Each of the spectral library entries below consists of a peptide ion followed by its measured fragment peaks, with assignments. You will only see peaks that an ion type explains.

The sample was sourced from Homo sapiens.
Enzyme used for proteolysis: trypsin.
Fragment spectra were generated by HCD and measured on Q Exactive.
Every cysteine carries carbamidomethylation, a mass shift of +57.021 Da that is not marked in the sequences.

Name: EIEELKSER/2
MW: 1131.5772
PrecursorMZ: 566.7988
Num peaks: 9
175.121 520 y1
215.139 857 a2
391.195 523 y3
502.278 305 y8 2+
519.288 537 y4
557.790 440 p-H2O 2+
632.380 494 y5
761.420 428 y6
890.468 999 y7
ID confidence: firm